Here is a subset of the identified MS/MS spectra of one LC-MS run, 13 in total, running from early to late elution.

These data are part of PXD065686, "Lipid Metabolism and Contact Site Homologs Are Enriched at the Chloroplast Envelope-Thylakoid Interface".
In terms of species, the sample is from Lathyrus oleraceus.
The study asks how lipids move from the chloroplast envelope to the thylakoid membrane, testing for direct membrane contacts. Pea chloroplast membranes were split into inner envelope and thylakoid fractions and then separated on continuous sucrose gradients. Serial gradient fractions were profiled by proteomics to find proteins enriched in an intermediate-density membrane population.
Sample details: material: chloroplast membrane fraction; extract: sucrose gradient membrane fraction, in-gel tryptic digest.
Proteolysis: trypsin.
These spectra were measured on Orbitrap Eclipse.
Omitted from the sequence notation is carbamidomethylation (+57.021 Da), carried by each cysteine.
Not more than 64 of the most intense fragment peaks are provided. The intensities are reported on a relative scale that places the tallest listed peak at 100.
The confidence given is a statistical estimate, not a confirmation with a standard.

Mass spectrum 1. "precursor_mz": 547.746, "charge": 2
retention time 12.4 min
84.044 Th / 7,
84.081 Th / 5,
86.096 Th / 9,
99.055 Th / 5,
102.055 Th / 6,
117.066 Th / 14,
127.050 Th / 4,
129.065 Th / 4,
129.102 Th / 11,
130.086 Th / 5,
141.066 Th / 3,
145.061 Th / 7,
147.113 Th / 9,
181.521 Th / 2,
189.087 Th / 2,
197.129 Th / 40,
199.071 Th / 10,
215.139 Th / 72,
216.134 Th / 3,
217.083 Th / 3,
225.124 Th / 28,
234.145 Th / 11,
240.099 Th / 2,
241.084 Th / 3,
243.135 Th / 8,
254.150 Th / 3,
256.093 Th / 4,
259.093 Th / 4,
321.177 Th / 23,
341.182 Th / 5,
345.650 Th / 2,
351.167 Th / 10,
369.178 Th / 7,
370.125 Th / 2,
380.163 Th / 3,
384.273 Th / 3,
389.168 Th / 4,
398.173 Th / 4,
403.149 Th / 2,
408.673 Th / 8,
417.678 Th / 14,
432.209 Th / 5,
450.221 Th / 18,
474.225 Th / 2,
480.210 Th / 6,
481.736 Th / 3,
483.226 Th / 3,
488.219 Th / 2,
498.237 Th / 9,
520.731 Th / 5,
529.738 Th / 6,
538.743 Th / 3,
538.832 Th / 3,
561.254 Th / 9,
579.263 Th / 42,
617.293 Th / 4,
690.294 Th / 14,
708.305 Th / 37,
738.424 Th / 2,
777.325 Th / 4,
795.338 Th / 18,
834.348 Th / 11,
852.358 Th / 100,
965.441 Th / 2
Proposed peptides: {"ELGSEEESSK": 0.99}
Fragment annotation: 84.044 imm E-H2O, 84.081 imm K-NH3, 86.096 imm L/I, 102.055 a1, 117.066 internal GS-CO, 127.050 internal GS-H2O, 129.102 y1-H2O, 130.086 y1-NH3, 145.061 internal GS, 147.113 y1, 189.087 internal SE-CO, 199.071 internal SE-H2O, 215.139 a2, 216.134 y2-H2O, 217.083 internal SE, 225.124 b2-H2O, 234.145 y2, 241.084 internal EE-H2O, 243.135 b2, 259.093 internal EE, 321.177 y3, 345.650 y6-H2O++, 369.178 b4-H2O, 389.168 y7-H2O++, 398.173 y7++, 403.149 internal GSEE, 417.678 y8-H2O++, 432.209 y4-H2O, 450.221 y4, 474.225 y9-H2O++, 483.226 y9++, 538.743 p-H2O++, 561.254 y5-H2O, 579.263 y5, 690.294 y6-H2O, 708.305 y6, 777.325 y7-H2O, 795.338 y7, 834.348 y8-H2O, 852.358 y8, 965.441 y9

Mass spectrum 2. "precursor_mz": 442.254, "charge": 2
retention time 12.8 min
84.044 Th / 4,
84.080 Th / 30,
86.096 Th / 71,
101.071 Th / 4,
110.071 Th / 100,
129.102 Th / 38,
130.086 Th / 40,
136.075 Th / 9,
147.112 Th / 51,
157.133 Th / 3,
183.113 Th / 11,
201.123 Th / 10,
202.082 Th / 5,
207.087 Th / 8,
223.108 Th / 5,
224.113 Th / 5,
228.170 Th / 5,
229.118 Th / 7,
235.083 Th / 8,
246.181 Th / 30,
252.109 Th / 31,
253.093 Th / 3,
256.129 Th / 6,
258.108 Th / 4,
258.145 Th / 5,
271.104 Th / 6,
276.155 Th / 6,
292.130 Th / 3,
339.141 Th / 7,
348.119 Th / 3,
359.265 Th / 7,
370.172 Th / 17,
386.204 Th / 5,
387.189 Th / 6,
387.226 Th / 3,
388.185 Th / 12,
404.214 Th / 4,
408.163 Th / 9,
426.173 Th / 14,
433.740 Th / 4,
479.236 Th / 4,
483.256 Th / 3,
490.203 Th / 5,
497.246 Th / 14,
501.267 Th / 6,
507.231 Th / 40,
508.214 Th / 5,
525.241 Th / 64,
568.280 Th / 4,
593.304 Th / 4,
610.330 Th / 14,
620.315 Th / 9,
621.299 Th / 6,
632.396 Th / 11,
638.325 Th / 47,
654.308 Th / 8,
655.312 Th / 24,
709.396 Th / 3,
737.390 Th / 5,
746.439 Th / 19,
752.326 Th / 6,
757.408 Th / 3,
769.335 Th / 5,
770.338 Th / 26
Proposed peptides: {"HNSSVIVK": 0.99}
Fragment annotation: 84.080 imm K-NH3, 86.096 imm L/I, 110.071 imm H, 129.102 y1-H2O, 130.086 y1-NH3, 147.112 y1, 202.082 internal NS, 224.113 a2, 228.170 y2-H2O, 235.083 b2-NH3, 246.181 y2, 252.109 b2, 339.141 b3, 359.265 y3, 387.226 internal SSVI, 408.163 b4-H2O, 426.173 b4, 433.740 p-NH3++, 497.246 a5, 507.231 b5-H2O, 508.214 b5-NH3, 525.241 b5, 610.330 a6, 620.315 b6-H2O, 621.299 b6-NH3, 632.396 y6, 638.325 b6, 709.396 a7, 737.390 b7, 746.439 y7

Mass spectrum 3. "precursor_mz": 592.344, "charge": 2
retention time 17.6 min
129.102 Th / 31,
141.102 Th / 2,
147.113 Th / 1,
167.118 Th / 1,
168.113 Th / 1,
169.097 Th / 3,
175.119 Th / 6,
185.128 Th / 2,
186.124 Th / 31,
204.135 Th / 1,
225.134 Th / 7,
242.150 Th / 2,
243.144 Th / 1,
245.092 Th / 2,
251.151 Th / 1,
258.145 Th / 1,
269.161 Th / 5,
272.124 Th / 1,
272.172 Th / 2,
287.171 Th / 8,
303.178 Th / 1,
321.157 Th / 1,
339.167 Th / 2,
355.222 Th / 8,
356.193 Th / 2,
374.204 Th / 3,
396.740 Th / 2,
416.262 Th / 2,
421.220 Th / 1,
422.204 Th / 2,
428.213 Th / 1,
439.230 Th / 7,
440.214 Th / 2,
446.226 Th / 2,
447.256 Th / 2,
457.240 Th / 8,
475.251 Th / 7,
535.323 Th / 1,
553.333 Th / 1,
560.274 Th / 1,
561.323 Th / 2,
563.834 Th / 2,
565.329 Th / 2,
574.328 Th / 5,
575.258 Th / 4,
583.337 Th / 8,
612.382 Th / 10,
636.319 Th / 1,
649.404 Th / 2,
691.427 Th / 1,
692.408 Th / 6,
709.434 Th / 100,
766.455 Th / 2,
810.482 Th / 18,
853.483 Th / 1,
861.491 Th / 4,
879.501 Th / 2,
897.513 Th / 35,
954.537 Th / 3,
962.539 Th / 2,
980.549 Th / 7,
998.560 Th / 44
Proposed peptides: {"GKTSTPPVLQR": 0.99}
Fragment annotation: 168.113 b2-H2O, 169.097 b2-NH3, 175.119 y1, 186.124 b2, 242.150 internal LQ, 269.161 b3-H2O, 287.171 b3, 303.178 y2, 355.222 y6++, 356.193 b4-H2O, 374.204 b4, 396.740 y7-H2O++, 416.262 y3, 447.256 a5, 457.240 b5-H2O, 475.251 b5, 535.323 internal PPVLQ, 563.834 y10++, 583.337 p-H2O++, 612.382 y5, 692.408 y6-NH3, 709.434 y6, 810.482 y7, 879.501 y8-H2O, 897.513 y8, 980.549 y9-H2O, 998.560 y9

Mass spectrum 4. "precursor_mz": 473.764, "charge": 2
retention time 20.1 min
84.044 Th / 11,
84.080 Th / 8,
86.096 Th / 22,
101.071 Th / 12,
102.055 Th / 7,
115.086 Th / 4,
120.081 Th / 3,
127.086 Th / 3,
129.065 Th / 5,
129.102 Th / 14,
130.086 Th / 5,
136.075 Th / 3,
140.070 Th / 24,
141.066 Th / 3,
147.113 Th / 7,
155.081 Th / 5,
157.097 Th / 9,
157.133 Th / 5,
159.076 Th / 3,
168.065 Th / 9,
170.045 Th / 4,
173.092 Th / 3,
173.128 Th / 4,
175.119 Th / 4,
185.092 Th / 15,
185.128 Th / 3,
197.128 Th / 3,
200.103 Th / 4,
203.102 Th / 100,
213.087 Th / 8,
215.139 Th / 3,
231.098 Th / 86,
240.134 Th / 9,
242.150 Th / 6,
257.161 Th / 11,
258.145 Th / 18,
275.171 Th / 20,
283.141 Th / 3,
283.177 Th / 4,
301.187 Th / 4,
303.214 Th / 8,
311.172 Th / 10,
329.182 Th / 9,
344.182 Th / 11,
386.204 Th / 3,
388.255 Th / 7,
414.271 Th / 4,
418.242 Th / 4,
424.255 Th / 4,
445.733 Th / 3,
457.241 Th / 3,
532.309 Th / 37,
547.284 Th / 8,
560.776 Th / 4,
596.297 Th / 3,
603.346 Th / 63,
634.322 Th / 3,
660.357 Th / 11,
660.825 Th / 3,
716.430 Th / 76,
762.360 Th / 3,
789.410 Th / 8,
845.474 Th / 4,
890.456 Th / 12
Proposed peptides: {"TELAGSIQK": 0.99}
Fragment annotation: 84.044 imm E-H2O, 84.080 imm K-NH3, 86.096 imm L/I, 101.071 imm Q, 102.055 imm E, 129.065 internal AG, 129.102 y1-H2O, 130.086 y1-NH3, 147.113 y1, 157.133 internal LA-CO, 185.128 internal LA, 203.102 a2, 213.087 b2-H2O, 231.098 b2, 242.150 internal IQ, 257.161 y2-H2O, 258.145 y2-NH3, 275.171 y2, 311.172 internal SIQ-H2O, 329.182 internal SIQ, 344.182 b3, 386.204 internal GSIQ, 388.255 y3, 532.309 y5, 603.346 y6, 716.430 y7, 845.474 y8
Apparently also in the isolation window: VGAATETELEDRK, 3+, precursor 473.58. Ions: 157.097 b2, 303.214 y2, 418.242 y3, 547.284 y4, 789.410 y6, 890.456 y7

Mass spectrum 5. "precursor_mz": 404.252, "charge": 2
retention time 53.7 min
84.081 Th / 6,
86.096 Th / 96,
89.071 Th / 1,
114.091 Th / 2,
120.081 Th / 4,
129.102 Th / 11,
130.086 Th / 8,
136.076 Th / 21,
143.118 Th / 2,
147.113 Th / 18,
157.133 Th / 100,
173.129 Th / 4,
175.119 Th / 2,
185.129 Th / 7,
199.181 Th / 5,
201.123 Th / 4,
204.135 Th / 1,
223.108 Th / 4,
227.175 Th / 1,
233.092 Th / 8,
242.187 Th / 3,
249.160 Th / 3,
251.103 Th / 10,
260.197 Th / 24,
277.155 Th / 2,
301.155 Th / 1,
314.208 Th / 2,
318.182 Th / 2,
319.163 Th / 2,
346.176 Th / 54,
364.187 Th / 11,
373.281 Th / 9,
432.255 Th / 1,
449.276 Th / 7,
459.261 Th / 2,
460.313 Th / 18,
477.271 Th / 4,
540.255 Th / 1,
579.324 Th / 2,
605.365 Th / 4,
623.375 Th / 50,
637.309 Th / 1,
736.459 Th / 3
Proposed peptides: {"AIYSLIK": 0.99}
Fragment annotation: 84.081 imm K-NH3, 86.096 imm L/I, 129.102 y1-H2O, 130.086 y1-NH3, 136.076 imm Y, 147.113 y1, 157.133 a2, 173.129 internal SL-CO, 185.129 b2, 199.181 internal LI-CO, 201.123 internal SL, 223.108 internal YS-CO, 227.175 internal LI, 233.092 internal YS-H2O, 242.187 y2-H2O, 249.160 internal IY-CO, 251.103 internal YS, 260.197 y2, 277.155 internal IY, 314.208 internal SLI, 346.176 internal IYS-H2O, 364.187 internal IYS, 373.281 y3, 460.313 y4, 477.271 internal IYSL, 605.365 y5-H2O, 623.375 y5, 736.459 y6

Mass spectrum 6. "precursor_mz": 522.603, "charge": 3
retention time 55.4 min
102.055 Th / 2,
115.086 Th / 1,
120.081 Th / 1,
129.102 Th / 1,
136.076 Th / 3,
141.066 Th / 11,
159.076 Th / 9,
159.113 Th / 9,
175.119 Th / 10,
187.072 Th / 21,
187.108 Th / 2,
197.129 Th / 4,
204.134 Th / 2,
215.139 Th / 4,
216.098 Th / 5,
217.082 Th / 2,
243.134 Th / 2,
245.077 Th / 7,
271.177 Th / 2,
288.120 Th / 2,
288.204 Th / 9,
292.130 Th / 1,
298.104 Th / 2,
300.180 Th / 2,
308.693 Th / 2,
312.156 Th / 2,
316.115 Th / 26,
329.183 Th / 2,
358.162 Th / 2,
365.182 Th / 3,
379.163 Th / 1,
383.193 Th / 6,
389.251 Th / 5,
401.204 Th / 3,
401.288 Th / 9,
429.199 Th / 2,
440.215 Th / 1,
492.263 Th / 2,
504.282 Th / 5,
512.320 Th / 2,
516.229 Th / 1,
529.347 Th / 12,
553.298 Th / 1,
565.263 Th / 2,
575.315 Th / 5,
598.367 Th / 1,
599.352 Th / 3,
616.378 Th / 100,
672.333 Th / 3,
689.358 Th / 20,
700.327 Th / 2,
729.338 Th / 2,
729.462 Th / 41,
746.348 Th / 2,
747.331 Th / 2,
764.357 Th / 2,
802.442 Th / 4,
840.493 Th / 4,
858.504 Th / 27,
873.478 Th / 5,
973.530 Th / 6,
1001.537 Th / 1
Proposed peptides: {"SVTNYQAINADTLR": 0.99}
Fragment annotation: 136.076 imm Y, 159.113 a2, 175.119 y1, 187.108 b2, 271.177 y2-NH3, 288.120 internal ADT, 288.204 y2, 379.163 internal TNY, 389.251 y3, 401.204 internal ADTL, 492.263 y9-H2O++, 504.282 y4, 565.263 b5, 575.315 y5, 672.333 y6-NH3, 689.358 y6, 746.348 b7-H2O, 747.331 b7-NH3, 764.357 b7, 802.442 y7, 873.478 y8, 1001.537 y9
Apparently also in the isolation window: ADEISQIIR, 2+, precursor 522.79. Ions: 187.072 b2, 316.115 b3, 401.288 y3, 429.199 b4, 516.229 b5, 529.347 y4, 616.378 y5, 729.462 y6, 858.504 y7, 973.530 y8

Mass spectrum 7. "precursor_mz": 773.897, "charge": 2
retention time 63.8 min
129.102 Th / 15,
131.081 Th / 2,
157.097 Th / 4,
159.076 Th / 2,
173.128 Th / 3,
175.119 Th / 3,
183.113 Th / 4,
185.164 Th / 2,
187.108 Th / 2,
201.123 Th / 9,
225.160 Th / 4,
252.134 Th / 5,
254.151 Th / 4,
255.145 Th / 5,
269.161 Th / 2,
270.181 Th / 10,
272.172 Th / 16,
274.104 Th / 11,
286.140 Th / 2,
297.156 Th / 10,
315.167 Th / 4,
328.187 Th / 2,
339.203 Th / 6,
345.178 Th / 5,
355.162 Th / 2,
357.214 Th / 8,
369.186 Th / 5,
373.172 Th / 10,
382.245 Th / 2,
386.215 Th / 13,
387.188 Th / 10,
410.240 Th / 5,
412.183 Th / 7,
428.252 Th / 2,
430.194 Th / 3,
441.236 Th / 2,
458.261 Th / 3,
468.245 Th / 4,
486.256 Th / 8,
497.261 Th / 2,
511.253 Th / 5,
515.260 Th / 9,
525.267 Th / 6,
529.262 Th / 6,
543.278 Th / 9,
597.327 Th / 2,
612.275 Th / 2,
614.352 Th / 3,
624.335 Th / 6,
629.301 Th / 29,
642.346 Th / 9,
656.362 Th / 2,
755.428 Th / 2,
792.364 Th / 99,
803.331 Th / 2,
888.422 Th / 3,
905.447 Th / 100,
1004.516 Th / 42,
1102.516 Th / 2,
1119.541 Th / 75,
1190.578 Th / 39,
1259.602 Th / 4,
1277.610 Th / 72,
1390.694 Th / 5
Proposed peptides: {"GVISADVIYNENPR": 0.99}
Fragment annotation: 129.102 a2, 131.081 internal SA-CO, 157.097 b2, 159.076 internal SA, 173.128 internal IS-CO, 175.119 y1, 183.113 internal IS-H2O, 201.123 internal IS, 255.145 y2-NH3, 270.181 b3, 272.172 y2, 274.104 internal SAD, 286.140 internal ADV, 328.187 internal DVI, 339.203 b4-H2O, 357.214 b4, 369.186 y3-NH3, 373.172 internal SADV, 386.215 y3, 387.188 internal ISAD, 410.240 b5-H2O, 428.252 b5, 515.260 y4, 525.267 b6-H2O, 543.278 b6, 612.275 y5-NH3, 614.352 a7, 624.335 b7-H2O, 629.301 y5, 642.346 b7, 755.428 b8, 792.364 y6, 888.422 y7-NH3, 905.447 y7, 1004.516 y8, 1102.516 y9-NH3, 1119.541 y9, 1190.578 y10, 1259.602 y11-H2O, 1277.610 y11, 1390.694 y12

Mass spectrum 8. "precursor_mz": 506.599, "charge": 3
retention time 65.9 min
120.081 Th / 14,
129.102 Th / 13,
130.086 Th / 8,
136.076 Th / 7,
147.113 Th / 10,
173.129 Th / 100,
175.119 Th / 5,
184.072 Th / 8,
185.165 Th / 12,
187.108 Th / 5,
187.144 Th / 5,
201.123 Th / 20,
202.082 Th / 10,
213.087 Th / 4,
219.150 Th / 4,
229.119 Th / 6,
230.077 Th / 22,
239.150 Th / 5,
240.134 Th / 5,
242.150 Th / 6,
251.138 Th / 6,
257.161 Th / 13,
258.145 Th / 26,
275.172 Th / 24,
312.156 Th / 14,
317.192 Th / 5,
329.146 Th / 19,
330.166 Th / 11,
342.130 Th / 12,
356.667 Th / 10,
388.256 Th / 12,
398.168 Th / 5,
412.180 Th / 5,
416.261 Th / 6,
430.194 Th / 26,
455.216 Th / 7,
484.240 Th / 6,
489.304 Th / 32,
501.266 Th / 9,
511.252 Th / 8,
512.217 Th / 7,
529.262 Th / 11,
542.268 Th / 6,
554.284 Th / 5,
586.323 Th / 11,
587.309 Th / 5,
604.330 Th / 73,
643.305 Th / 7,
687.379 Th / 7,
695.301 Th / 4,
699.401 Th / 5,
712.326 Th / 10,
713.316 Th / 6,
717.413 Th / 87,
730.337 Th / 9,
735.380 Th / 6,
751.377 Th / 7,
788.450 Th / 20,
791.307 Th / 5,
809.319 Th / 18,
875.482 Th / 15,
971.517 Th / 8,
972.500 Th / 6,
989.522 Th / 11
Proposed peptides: {"SLNDVNSALDTIQK": 0.99}
Fragment annotation: 129.102 y1-H2O, 130.086 y1-NH3, 147.113 y1, 173.129 a2, 184.072 internal NS-H2O, 201.123 b2, 202.082 internal NS, 229.119 internal LD, 230.077 internal ND, 242.150 internal IQ, 257.161 y2-H2O, 258.145 y2-NH3, 275.172 y2, 312.156 internal LDT-H2O, 329.146 internal NDV, 330.166 internal LDT, 388.256 y3, 412.180 b4-H2O, 430.194 b4, 489.304 y4, 501.266 a5, 511.252 b5-H2O, 529.262 b5, 586.323 y5-H2O, 587.309 y5-NH3, 604.330 y5, 643.305 b6, 699.401 y6-H2O, 712.326 b7-H2O, 713.316 b7-NH3, 717.413 y6, 730.337 b7, 788.450 y7, 875.482 y8, 971.517 y9-H2O, 972.500 y9-NH3, 989.522 y9

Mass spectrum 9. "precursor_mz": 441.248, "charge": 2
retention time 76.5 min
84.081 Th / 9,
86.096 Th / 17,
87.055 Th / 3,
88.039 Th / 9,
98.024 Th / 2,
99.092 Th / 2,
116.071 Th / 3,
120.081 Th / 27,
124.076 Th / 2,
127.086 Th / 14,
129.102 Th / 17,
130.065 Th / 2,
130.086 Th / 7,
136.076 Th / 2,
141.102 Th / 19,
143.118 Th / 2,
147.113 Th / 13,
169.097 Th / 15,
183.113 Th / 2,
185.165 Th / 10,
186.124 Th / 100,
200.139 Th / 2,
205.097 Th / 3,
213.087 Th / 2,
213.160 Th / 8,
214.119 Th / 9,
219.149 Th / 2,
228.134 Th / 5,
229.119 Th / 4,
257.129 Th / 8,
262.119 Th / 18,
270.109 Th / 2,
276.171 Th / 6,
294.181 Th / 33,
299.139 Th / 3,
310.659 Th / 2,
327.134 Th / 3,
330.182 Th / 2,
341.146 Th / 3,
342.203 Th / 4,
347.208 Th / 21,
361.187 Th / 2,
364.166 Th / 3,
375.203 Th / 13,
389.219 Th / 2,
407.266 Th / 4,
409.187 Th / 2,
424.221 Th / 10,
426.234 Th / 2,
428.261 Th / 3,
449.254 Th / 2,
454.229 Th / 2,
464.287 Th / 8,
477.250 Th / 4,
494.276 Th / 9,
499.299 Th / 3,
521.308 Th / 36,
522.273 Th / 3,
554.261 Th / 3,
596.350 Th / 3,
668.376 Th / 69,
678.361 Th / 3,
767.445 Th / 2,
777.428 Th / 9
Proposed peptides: {"NVFGGLFK": 0.99}
Fragment annotation: 84.081 imm K-NH3, 86.096 imm L/I, 87.055 a1, 120.081 imm F, 129.102 y1-H2O, 130.086 y1-NH3, 147.113 y1, 186.124 a2, 205.097 internal FG, 214.119 b2, 228.134 internal GGL, 262.119 internal FGG, 276.171 y2-H2O, 294.181 y2, 361.187 b3, 375.203 internal FGGL, 407.266 y3, 464.287 y4, 521.308 y5, 668.376 y6, 767.445 y7

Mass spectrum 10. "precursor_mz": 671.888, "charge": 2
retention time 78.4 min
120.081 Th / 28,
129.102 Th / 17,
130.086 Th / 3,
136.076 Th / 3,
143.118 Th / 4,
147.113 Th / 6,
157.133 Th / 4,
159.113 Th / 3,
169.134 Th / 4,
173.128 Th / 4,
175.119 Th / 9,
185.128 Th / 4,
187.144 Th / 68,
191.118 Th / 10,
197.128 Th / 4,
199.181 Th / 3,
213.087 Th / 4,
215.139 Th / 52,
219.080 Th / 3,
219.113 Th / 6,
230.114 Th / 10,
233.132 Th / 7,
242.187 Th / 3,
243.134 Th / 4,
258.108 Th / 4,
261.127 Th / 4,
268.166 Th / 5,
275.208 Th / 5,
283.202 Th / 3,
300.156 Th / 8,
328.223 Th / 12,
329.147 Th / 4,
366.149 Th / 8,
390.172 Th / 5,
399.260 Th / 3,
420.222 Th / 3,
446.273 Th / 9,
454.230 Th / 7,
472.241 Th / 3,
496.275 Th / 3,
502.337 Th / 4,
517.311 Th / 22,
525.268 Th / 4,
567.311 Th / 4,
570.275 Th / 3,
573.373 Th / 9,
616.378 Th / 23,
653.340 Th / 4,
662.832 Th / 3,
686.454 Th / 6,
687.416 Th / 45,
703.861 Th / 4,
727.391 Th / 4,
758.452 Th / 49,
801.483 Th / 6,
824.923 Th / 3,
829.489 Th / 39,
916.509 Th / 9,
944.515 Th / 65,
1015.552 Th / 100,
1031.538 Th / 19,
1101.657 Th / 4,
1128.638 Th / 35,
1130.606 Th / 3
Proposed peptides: {"TLIADAAAVATVAR": 0.99}
Fragment annotation: 157.133 internal IA-CO, 175.119 y1, 185.128 internal IA, 187.144 a2, 197.128 b2-H2O, 215.139 b2, 258.108 internal ADA, 300.156 internal IAD, 328.223 b3, 329.147 internal ADAA, 399.260 b4, 446.273 y4, 496.275 b5-H2O, 517.311 y5, 567.311 b6-H2O, 616.378 y6, 687.416 y7, 758.452 y8, 829.489 y9, 944.515 y10, 1015.552 y11, 1128.638 y12

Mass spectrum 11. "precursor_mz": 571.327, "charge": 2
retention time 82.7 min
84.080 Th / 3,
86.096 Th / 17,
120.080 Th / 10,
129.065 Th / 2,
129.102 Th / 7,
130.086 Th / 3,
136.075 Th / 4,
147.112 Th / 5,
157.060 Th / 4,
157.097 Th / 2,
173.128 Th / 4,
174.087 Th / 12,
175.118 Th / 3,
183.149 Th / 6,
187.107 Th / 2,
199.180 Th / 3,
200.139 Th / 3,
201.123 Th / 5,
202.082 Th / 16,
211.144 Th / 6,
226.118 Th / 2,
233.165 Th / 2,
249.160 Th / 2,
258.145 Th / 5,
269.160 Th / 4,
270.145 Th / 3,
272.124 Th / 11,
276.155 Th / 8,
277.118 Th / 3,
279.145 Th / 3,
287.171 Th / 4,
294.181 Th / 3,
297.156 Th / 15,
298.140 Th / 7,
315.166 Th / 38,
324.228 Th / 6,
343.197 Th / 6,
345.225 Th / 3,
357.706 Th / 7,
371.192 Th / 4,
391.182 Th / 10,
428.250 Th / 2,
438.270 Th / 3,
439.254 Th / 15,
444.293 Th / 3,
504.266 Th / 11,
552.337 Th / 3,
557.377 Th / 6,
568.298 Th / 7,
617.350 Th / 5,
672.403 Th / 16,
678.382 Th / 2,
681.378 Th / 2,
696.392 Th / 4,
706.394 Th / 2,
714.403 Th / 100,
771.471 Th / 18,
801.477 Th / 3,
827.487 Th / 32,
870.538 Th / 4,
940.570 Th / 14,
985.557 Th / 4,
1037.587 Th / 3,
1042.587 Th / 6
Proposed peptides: {"NSLLPLLDEK": 0.99}
Fragment annotation: 84.080 imm K-NH3, 86.096 imm L/I, 129.102 y1-H2O, 130.086 y1-NH3, 147.112 y1, 173.128 internal SL-CO, 174.087 a2, 183.149 internal LP-CO, 201.123 internal SL, 202.082 b2, 211.144 internal LP, 258.145 y2-H2O, 276.155 y2, 287.171 a3, 297.156 b3-H2O, 298.140 b3-NH3, 315.166 b3, 324.228 internal LLP, 357.706 y6++, 391.182 y3, 428.250 b4, 439.254 internal PLLD, 504.266 y4, 568.298 internal PLLDE, 617.350 y5, 696.392 y6-H2O, 714.403 y6, 827.487 y7, 940.570 y8

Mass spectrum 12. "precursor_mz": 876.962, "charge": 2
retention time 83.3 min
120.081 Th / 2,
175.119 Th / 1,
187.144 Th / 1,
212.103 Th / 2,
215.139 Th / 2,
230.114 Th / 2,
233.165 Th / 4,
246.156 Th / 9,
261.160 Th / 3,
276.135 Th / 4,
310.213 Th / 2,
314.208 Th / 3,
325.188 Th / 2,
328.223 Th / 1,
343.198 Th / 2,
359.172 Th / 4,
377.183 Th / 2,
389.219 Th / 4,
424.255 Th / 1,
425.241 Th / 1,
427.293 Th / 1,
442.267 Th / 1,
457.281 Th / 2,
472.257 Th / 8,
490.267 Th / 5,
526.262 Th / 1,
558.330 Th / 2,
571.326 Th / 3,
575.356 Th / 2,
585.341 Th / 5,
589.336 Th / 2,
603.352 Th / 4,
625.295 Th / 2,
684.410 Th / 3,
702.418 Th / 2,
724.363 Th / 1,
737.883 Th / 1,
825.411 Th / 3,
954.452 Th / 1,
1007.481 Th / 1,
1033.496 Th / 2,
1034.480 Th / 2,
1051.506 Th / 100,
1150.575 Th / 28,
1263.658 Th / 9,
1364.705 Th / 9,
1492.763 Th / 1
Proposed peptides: {"IFQTLVPETVYTDAR": 0.99}
Fragment annotation: 120.081 imm F, 175.119 y1, 187.144 internal TL-CO, 212.103 internal QT-H2O, 215.139 internal TL, 230.114 internal QT, 233.165 a2, 246.156 y2, 261.160 b2, 276.135 internal FQ, 310.213 internal LVP, 314.208 internal TLV, 325.188 internal QTL-H2O, 343.198 internal QTL, 359.172 internal FQT-H2O, 377.183 internal FQT, 389.219 b3, 442.267 internal QTLV, 472.257 b4-H2O, 490.267 b4, 526.262 y9++, 575.356 a5, 585.341 b5-H2O, 603.352 b5, 625.295 y5, 684.410 b6-H2O, 702.418 b6, 724.363 y6, 737.883 y13-H2O++, 825.411 y7, 954.452 y8, 1033.496 y9-H2O, 1034.480 y9-NH3, 1051.506 y9, 1150.575 y10, 1263.658 y11, 1364.705 y12, 1492.763 y13

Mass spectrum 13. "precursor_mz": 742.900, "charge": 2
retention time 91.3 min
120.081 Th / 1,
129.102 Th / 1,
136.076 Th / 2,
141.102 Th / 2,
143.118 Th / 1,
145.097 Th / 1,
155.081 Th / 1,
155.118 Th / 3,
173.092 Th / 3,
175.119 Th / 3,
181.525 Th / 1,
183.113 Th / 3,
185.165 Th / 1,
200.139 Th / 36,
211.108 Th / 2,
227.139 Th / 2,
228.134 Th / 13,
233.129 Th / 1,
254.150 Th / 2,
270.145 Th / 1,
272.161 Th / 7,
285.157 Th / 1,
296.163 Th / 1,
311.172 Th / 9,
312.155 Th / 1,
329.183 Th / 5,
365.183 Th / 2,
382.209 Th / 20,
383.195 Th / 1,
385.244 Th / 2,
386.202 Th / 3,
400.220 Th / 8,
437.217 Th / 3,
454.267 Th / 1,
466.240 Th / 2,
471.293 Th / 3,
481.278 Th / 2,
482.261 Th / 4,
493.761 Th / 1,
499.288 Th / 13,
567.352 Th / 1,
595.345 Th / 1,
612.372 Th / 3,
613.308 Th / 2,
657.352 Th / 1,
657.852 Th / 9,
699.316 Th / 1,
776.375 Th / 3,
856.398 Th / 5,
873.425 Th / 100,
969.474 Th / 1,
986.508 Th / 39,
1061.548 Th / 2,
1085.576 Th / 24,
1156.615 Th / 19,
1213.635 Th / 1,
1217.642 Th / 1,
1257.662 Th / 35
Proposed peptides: {"NITAVIPYFGYAR": 0.99}
Fragment annotation: 120.081 imm F, 136.076 imm Y, 145.097 internal TA-CO, 155.081 internal TA-H2O, 173.092 internal TA, 175.119 y1, 200.139 a2, 211.108 b2-NH3, 228.134 b2, 254.150 internal TAV-H2O, 272.161 internal TAV, 311.172 b3-H2O, 312.155 b3-NH3, 329.183 b3, 382.209 b4-H2O, 383.195 b4-NH3, 385.244 internal ITAV, 400.220 b4, 437.217 y7++, 466.240 y4, 471.293 a5, 481.278 b5-H2O, 482.261 b5-NH3, 493.761 y8++, 499.288 b5, 595.345 b6-NH3, 612.372 b6, 613.308 y5, 699.316 internal PYFGYA, 776.375 y6, 856.398 y7-NH3, 873.425 y7, 986.508 y8, 1085.576 y9, 1156.615 y10, 1257.662 y11